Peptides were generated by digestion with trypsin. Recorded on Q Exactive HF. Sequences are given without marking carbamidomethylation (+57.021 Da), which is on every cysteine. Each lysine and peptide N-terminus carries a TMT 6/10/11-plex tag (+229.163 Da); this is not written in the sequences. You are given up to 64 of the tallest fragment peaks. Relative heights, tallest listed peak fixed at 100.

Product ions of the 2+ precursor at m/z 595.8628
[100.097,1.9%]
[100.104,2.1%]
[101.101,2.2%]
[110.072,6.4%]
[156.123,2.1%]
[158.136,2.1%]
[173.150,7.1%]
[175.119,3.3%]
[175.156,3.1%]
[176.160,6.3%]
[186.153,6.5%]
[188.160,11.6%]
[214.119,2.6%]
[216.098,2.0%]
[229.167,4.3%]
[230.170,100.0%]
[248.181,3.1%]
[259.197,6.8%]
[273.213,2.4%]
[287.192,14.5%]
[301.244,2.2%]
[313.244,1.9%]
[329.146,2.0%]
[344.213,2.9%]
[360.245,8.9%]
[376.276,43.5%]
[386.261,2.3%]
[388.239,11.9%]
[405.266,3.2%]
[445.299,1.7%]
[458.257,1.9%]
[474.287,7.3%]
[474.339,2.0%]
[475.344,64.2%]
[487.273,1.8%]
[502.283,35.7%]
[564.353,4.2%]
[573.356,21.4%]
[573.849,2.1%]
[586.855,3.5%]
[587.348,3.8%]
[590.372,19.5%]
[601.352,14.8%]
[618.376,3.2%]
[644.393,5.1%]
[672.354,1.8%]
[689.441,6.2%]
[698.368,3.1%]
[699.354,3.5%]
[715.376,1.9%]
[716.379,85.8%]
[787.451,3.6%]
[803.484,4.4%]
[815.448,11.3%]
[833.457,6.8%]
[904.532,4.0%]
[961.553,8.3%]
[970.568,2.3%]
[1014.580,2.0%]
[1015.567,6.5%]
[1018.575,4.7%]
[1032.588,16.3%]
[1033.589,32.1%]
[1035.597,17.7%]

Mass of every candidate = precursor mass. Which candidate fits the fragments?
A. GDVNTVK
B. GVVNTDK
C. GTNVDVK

The answer is GTNVDVK, option C.

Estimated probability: 99%
Explained peaks:
- intact tag, 230.170
- b5, 716.379
- y2, 475.344
- y1, 376.276
- b3, 502.283
- a4, 573.356
- y3, 590.372
- b4, 601.352
- b1, 287.192
- b2, 388.239
- b6, 815.448
- a2, 360.245
- a3, 474.287
- a1, 259.197
- y4, 689.441
- y5, 803.484
- y6, 904.532
- prec-NH3²⁺, 587.348
- a6, 787.451
- b5-NH3, 699.354
- prec-H2O²⁺, 586.855
- b5-H2O, 698.368
- int NV, 214.119
- int TN, 216.098
- int NVD, 329.146